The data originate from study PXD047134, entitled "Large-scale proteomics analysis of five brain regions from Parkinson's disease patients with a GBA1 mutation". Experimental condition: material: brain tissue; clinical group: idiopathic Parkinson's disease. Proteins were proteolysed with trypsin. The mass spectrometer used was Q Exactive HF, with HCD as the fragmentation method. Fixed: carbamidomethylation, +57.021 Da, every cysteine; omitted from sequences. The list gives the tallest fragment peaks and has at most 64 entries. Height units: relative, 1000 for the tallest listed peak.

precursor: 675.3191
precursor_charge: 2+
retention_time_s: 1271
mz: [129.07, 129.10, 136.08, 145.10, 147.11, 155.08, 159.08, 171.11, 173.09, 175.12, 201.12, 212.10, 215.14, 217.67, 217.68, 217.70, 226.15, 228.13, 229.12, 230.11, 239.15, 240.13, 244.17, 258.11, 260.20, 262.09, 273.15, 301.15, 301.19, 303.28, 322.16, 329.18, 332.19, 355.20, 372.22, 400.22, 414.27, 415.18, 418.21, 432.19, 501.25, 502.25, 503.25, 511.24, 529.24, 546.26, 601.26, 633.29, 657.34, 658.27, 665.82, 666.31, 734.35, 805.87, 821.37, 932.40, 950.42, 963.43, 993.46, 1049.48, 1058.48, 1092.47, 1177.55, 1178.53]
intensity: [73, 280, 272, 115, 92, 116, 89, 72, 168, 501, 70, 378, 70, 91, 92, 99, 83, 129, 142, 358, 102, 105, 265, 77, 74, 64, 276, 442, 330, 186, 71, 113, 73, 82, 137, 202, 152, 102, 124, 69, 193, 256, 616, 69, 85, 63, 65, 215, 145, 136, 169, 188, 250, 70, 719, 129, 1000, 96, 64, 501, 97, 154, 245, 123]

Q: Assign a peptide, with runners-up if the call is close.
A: ATGAVESTSQAGDR
Confidence: very strong, 99%
Alternatives: none

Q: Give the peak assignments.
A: 129.07 internal-GA, 145.10 a2, 155.08 b2-H2O, 159.08 internal-TG, 171.11 internal-AV, 173.09 b2, 175.12 y1, 201.12 internal-VE-CO, 212.10 b3-H2O, 228.13 internal-GAV, 229.12 internal-VE, 230.11 b3, 273.15 a4, 301.15 b4, 329.18 internal-TGAV, 372.22 a5, 400.22 b5, 418.21 y4, 546.26 y5, 633.29 y6, 666.31 precursor-H2O++, 734.35 y7, 821.37 y8, 932.40 y9-H2O, 950.42 y9, 1049.48 y10, 1177.55 y12

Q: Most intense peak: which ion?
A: At m/z 950.42 the ion is y9, which denotes the last 9 residues (ESTSQAGDR), charge 1+.

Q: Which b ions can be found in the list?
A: b2, b3, b4 and b5.

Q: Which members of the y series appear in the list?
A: y1, y4, y5, y6, y7, y8, y9, y10 and y12.

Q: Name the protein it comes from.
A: Protein kinase C and casein kinase substrate in neurons protein 1 (PACSIN1, Q9BY11), residues 331 to 344.